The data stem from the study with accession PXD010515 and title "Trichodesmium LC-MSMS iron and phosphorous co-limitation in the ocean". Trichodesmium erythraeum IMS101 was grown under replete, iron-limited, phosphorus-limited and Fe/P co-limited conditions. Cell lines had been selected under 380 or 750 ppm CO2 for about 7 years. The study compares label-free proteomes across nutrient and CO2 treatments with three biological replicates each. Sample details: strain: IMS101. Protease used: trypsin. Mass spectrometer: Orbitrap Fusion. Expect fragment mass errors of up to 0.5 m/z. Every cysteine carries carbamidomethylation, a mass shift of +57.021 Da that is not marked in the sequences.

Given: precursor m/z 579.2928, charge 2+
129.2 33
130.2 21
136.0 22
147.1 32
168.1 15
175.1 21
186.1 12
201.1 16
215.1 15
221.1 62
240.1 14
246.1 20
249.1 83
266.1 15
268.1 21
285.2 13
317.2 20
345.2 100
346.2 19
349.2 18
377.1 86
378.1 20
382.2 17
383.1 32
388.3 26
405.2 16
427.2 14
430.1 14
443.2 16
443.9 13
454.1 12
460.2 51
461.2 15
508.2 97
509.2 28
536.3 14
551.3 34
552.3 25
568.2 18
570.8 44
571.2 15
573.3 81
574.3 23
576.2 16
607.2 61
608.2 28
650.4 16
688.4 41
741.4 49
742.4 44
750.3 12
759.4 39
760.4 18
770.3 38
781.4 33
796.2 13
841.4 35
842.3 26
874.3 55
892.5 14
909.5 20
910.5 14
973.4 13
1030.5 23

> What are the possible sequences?
  (-17.03)-QHQMVYAAVK - 0.99

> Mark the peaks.
y1 147.1; y2 246.1; y3 317.2; y4 388.3; y5 551.3; y6 650.4; y7 781.4; y8 909.5; b2 249.1; b3 377.1; b4 508.2; b5 607.2; b6 770.3; b7 841.4; y1-H2O 129.2; y8-NH3 892.5; a2 221.1; a3 349.2; imm Y 136.0; b3 M+1 378.1; b4 M+1 509.2; b5 M+1 608.2; y8 M+1 910.5

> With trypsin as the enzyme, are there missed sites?
Missed sites: 0.

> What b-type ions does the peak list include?
b2, b3, b4, b5, b6 and b7.